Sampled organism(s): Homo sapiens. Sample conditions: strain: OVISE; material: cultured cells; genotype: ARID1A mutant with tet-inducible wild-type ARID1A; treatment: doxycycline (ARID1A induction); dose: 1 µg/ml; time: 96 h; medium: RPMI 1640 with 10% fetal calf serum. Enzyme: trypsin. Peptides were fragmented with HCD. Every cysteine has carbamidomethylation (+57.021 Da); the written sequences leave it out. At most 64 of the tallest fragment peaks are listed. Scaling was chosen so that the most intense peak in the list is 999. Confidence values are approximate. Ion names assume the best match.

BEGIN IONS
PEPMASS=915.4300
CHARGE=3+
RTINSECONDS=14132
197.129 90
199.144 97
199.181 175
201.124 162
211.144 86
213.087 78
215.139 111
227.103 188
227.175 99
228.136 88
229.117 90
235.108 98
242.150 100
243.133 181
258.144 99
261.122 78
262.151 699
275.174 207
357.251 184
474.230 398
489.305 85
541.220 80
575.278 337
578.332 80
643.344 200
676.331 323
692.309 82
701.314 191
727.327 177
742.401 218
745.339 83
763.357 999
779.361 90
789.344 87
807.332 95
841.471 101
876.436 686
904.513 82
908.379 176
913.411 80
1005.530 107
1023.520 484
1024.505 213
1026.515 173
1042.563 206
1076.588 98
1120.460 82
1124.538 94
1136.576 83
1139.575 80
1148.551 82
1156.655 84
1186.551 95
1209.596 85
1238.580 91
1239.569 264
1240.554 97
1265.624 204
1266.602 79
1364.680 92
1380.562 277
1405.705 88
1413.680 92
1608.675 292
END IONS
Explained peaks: 201.124 [internal-IS]; 213.087 [internal-PD]; 215.139 [internal-EL-CO]; 229.117 [internal-LD]; 243.133 [internal-EL]; 261.122 [internal-PY]; 262.151 [y(2)]; 474.230 [y(4)]; 575.278 [y(5)]; 676.331 [y(6)]; 692.309 [b(7)]; 701.314 [internal-PDPYVE]; 745.339 [y(7)-H2O]; 763.357 [y(7)]; 807.332 [b(8)]; 876.436 [y(8)]; 908.379 [b(9)]; 1023.520 [y(9)]; 1120.460 [b(11)]; 1136.576 [y(10)]; 1265.624 [y(11)]; 1364.680 [y(12)]; 1380.562 [b(13)]; 1608.675 [b(15)]
Proposed peptide: GAFGDMLDTPDPYVELFISTTPDSR (99%)
Calculated monoisotopic mass: 2743.2687 Da; Mass error: -0.2 ppm; Intensity explained: 57%; Bond coverage: 14 of 24; Protein match: Cytosolic phospholipase A2 (PLA2G4A, P47712); Organism: Homo sapiens; Precursor neutral mass: 2743.268 Da